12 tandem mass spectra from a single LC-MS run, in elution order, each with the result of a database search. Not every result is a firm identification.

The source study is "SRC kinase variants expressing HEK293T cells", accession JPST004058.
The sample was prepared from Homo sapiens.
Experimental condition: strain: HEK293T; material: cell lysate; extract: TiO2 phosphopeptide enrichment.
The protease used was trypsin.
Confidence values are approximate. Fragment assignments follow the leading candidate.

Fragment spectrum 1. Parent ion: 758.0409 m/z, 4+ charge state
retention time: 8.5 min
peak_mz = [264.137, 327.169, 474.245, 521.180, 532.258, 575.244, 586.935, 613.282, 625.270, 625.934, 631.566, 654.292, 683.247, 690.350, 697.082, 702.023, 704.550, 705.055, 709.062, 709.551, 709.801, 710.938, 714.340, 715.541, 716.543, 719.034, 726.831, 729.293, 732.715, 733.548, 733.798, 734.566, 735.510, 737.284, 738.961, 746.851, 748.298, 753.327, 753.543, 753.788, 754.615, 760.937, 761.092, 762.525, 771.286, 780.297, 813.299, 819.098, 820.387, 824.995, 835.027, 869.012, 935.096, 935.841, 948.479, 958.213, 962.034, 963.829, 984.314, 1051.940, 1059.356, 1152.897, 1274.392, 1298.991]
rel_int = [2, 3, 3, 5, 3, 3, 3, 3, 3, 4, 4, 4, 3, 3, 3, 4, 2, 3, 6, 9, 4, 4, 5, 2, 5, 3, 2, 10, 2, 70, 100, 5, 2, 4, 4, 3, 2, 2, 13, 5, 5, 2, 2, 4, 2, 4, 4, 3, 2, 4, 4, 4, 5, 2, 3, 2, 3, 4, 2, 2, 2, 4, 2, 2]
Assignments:
b22^2: 1298.991
y16-NH3^2: 935.841
parent-H3PO4^4: 733.548
parent-H2O^4: 753.543
parent-NH3^4: 753.788
parent-H3PO4^4 13C: 733.798
Likeliest peptide: RPS[+79.9663]PPEPWDEEDGASC[+57.0215]STFFGS[+79.9663]EER (prob. 15%) or RPSPPEPWDEEDGASC[+57.0215]S[+79.9663]TFFGS[+79.9663]EER (prob. 15%) or RPSPPEPWDEEDGAS[+79.9663]C[+57.0215]STFFGS[+79.9663]EER (prob. 15%) or RPSPPEPWDEEDGASC[+57.0215]ST[+79.9663]FFGS[+79.9663]EER (prob. 5%)

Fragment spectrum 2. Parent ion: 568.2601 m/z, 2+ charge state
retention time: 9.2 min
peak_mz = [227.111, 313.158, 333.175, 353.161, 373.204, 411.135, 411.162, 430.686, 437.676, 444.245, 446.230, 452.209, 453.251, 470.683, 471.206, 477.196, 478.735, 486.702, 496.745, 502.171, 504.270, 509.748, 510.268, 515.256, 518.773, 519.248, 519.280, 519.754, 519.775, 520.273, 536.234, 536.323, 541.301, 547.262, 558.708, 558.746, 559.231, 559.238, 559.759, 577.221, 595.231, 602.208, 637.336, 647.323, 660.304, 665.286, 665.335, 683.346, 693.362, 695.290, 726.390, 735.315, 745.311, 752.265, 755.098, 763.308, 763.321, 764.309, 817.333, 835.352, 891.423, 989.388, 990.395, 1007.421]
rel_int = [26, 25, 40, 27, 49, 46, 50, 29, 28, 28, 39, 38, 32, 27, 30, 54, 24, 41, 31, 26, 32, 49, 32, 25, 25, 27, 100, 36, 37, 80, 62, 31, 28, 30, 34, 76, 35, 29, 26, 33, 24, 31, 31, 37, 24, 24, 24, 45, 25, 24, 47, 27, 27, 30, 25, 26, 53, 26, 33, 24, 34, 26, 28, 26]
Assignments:
y3: 373.204
y4: 444.245
y5: 541.301
b3: 411.135
b5: 595.231
b7: 763.308
b8^2: 430.686
b2-NH3: 227.111
b3-H3PO4: 313.158
b5-H2O: 577.221
b7-H3PO4: 665.335
b7-H2O: 745.311
b7-H3PO4^2: 333.175
b9-H3PO4: 891.423
b9-NH3^2: 486.702
a7: 735.315
parent-H3PO4^2: 519.280
Likeliest peptide: SRS[+79.9663]PSPAPEK (prob. 85%) or SRSPS[+79.9663]PAPEK (prob. 10%) or S[+79.9663]RSPSPAPEK (prob. 5%)
Share of listed intensity explained: 27% | Backbone bonds with an ion: 5 of 9

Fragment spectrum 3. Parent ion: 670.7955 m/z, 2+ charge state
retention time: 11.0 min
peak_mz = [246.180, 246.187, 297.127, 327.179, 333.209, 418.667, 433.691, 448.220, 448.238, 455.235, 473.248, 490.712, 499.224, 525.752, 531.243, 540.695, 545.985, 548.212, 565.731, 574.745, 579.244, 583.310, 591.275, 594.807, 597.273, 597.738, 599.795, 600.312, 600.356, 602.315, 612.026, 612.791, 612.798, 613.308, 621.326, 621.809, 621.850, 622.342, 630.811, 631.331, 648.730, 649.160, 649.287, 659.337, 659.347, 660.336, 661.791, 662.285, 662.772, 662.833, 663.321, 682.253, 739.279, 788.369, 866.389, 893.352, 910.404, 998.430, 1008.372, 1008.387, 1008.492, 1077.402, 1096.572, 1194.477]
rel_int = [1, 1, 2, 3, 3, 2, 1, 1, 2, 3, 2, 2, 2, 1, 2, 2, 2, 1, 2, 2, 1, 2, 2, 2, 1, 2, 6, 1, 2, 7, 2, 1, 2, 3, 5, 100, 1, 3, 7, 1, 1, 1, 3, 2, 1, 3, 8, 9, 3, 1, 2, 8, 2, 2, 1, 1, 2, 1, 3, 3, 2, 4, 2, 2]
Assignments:
y2: 246.180
y3: 333.209
y4: 448.238
y6: 602.315
y7: 659.337
y8: 788.369
b5: 682.253
b6: 739.279
b7^2: 418.667
b8: 893.352
b9: 1008.372
b10^2: 548.212
b11: 1194.477
b11^2: 597.738
b3-H3PO4: 327.179
b4-H3PO4: 455.235
b9-H3PO4: 910.404
b10-H2O: 1077.402
b10-H3PO4^2: 499.224
parent-H3PO4^2: 621.809
parent-H2O^2: 661.791
parent-NH3^2: 662.285
Likeliest peptide: RTS[+79.9663]QEGPGDSVK (prob. 70%) or RT[+79.9663]SQEGPGDSVK (prob. 25%)

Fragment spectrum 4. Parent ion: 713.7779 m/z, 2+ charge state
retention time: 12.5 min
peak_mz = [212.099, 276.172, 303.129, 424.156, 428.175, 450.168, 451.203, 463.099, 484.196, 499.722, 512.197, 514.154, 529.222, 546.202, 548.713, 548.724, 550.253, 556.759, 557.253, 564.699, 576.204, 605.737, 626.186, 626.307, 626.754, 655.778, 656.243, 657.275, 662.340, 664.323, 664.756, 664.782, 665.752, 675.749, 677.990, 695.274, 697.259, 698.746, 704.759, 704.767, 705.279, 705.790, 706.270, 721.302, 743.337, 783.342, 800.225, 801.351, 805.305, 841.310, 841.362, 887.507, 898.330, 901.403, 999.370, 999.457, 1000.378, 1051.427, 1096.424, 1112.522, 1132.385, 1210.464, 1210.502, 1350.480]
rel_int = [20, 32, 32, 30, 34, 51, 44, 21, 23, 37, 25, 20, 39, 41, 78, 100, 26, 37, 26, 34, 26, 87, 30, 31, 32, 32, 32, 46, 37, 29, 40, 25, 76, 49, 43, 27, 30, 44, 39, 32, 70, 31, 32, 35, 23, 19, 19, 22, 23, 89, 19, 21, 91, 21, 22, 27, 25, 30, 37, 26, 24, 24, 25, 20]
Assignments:
y7: 841.310
y8: 898.330
y9: 999.370
y10: 1096.424
y10^2: 548.713
y11: 1210.464
y11^2: 605.737
b4: 428.175
b5: 529.222
y5-NH3: 626.186
y7-H3PO4: 743.337
y9-H3PO4: 901.403
y9-H3PO4^2: 451.203
y10-H3PO4^2: 499.722
b5-NH3: 512.197
a3: 303.129
parent-H3PO4^2: 664.782
parent-H2O^2: 704.767
y9 13C: 1000.378
Likeliest peptide: SENPTGPTEGS[+79.9663]DR (prob. 85%) or SENPTGPT[+79.9663]EGSDR (prob. 5%)
Share of listed intensity explained: 34% | Backbone bonds with an ion: 5 of 12

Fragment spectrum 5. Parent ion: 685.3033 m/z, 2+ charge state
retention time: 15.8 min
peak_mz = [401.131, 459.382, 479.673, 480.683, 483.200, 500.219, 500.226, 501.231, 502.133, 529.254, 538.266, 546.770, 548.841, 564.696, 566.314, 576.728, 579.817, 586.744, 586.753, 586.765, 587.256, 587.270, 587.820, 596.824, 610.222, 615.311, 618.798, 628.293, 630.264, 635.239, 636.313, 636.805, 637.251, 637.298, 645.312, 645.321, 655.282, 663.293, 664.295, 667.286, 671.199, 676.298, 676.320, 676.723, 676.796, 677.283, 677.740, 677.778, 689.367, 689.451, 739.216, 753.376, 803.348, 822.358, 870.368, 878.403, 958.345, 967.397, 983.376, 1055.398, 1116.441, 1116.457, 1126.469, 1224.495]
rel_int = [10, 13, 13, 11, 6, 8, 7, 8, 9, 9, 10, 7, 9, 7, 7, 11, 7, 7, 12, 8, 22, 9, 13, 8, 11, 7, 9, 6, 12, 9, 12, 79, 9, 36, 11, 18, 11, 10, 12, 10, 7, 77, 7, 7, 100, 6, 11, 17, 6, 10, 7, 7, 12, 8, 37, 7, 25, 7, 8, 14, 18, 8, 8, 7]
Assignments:
y8: 870.368
y10: 1116.441
b4: 500.226
b8: 958.345
b8^2: 479.673
b9: 1055.398
b10^2: 576.728
y9-H2O: 967.397
b4-NH3: 483.200
parent-H3PO4^2: 636.313
parent-H2O^2: 676.298
parent-H2O^2 13C: 676.796
Likeliest peptide: RPMDGTY[+79.9663]GPPAK (prob. 90%)
Share of listed intensity explained: 36% | Backbone bonds with an ion: 5 of 11

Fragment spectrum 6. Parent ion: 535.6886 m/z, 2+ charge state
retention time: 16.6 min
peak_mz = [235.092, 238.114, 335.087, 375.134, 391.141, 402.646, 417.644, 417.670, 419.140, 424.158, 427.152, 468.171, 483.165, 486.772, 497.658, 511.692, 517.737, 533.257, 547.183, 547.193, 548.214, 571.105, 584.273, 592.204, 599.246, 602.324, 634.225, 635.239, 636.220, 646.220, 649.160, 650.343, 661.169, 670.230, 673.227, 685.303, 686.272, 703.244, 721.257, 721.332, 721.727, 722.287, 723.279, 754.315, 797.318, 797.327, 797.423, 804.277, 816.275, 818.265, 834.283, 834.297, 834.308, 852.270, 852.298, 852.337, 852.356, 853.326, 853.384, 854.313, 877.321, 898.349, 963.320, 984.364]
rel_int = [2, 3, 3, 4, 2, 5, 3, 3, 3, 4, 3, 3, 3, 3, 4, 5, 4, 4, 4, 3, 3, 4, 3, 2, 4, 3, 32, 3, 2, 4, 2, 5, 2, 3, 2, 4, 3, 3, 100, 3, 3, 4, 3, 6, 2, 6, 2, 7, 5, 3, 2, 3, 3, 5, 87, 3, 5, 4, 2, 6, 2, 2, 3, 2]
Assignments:
y3: 547.193
y4: 634.225
y5: 721.257
y6: 852.298
y5-H2O: 703.244
y6-H2O: 834.283
y6-H2O^2: 417.644
y7-H2O^2: 483.165
b4-H2O: 419.140
Likeliest peptide: SMMSSY[+79.9663]ER (prob. 99%)
Share of listed intensity explained: 55% | Backbone bonds with an ion: 4 of 7 | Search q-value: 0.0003

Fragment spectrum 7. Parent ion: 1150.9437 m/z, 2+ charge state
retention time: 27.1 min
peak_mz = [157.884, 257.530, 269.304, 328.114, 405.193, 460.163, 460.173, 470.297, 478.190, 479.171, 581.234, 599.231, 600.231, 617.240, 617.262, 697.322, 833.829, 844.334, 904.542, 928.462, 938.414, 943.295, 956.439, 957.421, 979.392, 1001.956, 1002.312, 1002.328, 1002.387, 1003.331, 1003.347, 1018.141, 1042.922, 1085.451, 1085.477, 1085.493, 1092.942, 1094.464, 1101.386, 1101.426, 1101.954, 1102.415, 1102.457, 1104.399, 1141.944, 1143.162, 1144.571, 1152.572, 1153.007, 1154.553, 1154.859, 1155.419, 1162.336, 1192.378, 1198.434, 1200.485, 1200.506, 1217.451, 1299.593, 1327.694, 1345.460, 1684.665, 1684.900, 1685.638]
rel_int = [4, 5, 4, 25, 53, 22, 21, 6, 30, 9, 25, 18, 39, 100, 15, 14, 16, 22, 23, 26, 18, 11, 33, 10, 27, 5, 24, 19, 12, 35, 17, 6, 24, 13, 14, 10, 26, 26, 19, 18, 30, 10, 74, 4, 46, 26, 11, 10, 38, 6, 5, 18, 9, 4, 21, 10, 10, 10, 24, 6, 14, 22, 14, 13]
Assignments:
y8: 956.439
y10: 1200.506
y11: 1299.593
b9: 1002.312
b10: 1101.386
b12: 1345.460
parent-H3PO4^2: 1101.954
parent-H2O^2: 1141.944
parent-H3PO4^2 13C: 1102.457
Likeliest peptide: T[+79.9663]C[+57.0215]GSGEVC[+57.0215]AVEDGYQGC[+57.0215]FPK (prob. 55%) or TC[+57.0215]GS[+79.9663]GEVC[+57.0215]AVEDGYQGC[+57.0215]FPK (prob. 5%)

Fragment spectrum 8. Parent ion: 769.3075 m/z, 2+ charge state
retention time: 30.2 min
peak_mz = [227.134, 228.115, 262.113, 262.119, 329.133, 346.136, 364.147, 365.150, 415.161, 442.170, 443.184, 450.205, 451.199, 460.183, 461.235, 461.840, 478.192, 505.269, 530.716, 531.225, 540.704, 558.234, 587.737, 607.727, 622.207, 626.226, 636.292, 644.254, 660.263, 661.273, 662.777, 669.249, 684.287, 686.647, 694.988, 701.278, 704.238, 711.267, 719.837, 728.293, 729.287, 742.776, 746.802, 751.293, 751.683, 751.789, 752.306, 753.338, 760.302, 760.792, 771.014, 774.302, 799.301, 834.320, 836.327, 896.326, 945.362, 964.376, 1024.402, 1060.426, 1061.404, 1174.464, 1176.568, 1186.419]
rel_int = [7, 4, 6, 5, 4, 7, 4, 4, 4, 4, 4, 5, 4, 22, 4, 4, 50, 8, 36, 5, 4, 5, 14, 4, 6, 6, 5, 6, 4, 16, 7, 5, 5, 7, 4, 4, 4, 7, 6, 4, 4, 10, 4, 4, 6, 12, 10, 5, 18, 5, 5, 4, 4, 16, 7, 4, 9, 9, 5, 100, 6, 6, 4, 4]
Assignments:
y6: 834.320
y8: 1060.426
y8^2: 530.716
y9: 1174.464
y9^2: 587.737
y10^2: 661.273
b3: 364.147
b4: 478.192
y5-H2O: 729.287
y7-H2O: 945.362
b3-H2O: 346.136
b4-H2O: 460.183
b7-NH3: 774.302
parent-H2O^2: 760.302
parent-NH3^2: 760.792
int(FN): 262.119
Likeliest peptide: ESFNPESY[+79.9663]ELDK (prob. 90%)
Share of listed intensity explained: 55% | Backbone bonds with an ion: 4 of 11

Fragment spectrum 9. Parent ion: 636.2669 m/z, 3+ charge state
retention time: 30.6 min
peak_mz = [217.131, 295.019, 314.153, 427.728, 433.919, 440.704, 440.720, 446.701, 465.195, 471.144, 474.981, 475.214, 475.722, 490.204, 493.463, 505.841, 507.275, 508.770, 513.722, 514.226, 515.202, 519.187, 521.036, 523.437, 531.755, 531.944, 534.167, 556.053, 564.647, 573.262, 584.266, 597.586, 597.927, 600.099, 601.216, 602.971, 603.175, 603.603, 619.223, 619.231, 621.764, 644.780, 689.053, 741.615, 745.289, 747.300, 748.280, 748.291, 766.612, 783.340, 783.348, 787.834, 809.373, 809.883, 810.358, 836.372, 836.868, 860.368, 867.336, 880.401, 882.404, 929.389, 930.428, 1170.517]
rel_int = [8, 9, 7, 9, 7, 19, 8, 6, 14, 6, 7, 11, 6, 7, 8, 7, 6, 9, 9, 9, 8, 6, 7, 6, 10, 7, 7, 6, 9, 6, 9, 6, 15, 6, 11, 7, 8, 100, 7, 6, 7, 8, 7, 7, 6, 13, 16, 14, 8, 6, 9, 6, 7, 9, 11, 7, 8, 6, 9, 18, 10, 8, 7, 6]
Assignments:
y7: 783.348
y8: 880.401
y8^2: 440.704
y11^2: 644.780
b5: 619.231
b7: 860.368
y9-H3PO4^2: 475.214
y9-H2O^2: 515.202
y10-H3PO4^2: 531.755
y15-H3PO4^2: 836.372
b5-H2O: 601.216
b8-H3PO4: 929.389
b8-H3PO4^2: 465.195
b9-H3PO4^2: 513.722
parent-H3PO4^3: 603.603
b9-H3PO4^2 13C: 514.226
y15-H3PO4^2 13C: 836.868
Likeliest peptide: HC[+57.0215]GYTQLS[+79.9663]PFSEDSAK (prob. 90%)
Share of listed intensity explained: 41% | Backbone bonds with an ion: 4 of 15 | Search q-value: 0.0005

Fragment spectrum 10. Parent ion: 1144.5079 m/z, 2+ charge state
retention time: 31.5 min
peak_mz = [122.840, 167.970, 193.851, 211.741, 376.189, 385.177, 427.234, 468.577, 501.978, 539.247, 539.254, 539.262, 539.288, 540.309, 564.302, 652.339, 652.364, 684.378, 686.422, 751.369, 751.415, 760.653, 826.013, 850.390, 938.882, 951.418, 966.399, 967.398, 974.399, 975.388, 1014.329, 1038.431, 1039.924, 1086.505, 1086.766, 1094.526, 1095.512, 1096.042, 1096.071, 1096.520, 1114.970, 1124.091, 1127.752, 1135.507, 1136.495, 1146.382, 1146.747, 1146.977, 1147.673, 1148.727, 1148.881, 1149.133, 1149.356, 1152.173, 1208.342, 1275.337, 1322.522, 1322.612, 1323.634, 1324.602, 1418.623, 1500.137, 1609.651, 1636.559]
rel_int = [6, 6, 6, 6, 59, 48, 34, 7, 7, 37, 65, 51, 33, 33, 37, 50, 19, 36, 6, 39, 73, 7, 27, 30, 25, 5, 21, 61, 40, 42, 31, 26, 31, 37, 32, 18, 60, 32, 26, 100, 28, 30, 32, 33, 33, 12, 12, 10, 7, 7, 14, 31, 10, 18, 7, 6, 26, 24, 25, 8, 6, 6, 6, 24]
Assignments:
y3: 376.189
y4: 539.254
y5: 652.339
y6: 751.415
y9: 1096.520
y11: 1322.612
y16^2: 938.882
y17^2: 974.399
y18^2: 1038.431
b5: 540.309
b9: 966.399
b11-H3PO4: 1094.526
parent-H3PO4^2: 1095.512
parent-H2O^2: 1135.507
Likeliest peptide: VLQAQGS[+79.9663]SDPEEESVLYSNR (prob. 55%) or VLQAQGSS[+79.9663]DPEEESVLYSNR (prob. 40%)

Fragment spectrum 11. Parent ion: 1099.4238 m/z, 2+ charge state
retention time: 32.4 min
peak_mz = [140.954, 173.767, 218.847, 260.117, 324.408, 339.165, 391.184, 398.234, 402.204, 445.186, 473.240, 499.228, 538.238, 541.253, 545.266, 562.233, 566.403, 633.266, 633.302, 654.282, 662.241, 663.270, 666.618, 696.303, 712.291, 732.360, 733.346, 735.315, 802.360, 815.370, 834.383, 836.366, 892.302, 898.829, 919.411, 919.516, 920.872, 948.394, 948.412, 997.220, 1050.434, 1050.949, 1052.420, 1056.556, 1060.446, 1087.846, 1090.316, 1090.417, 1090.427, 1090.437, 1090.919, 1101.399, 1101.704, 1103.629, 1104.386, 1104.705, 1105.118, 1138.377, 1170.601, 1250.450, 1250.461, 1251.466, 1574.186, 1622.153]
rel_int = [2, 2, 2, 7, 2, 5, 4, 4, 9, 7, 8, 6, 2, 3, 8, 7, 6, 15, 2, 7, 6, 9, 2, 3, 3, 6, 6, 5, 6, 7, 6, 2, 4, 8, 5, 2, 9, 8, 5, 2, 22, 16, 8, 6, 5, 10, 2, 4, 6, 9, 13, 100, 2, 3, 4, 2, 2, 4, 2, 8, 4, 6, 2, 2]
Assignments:
y3: 391.184
y10: 1250.450
y15^2: 898.829
b5: 402.204
b6: 562.233
b7: 633.266
b10: 948.412
y17-H3PO4^2: 920.872
b9-H2O: 815.370
parent-H3PO4^2: 1050.434
parent-H2O^2: 1090.427
parent-NH3^2: 1090.919
Likeliest peptide: TSAAAC[+57.0215]AVTDLSDDS[+79.9663]DFDEK (prob. 65%) or TSAAAC[+57.0215]AVTDLS[+79.9663]DDSDFDEK (prob. 25%)

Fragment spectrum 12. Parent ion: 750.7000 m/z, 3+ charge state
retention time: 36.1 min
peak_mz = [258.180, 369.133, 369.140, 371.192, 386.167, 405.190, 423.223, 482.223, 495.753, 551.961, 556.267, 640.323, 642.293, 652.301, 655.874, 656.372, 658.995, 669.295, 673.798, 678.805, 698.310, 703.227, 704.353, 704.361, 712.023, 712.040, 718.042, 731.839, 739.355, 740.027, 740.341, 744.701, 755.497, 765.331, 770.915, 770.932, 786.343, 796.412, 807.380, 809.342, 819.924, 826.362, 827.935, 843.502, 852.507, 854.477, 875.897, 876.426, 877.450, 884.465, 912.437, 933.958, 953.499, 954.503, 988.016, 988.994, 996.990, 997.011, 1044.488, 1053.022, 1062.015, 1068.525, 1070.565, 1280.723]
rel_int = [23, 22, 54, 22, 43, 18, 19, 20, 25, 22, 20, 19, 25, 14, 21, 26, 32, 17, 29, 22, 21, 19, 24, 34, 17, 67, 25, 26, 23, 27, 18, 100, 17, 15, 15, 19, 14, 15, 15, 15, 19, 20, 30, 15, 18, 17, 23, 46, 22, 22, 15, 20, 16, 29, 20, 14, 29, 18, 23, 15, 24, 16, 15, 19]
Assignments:
y8: 953.499
y9: 1068.525
y12^2: 704.361
y15^2: 876.426
y17^2: 996.990
b3: 386.167
y2-NH3: 258.180
y18-NH3^2: 1053.022
b3-NH3: 369.140
b4-NH3: 482.223
b7-NH3: 826.362
parent-H3PO4^3: 718.042
parent-H2O^3: 744.701
int(EQI): 371.192
Likeliest peptide: QEQINTEPLEDTVLS[+79.9663]PTKK (prob. 75%) or QEQINTEPLEDTVLSPT[+79.9663]KK (prob. 5%) or QEQINTEPLEDT[+79.9663]VLSPTKK (prob. 5%)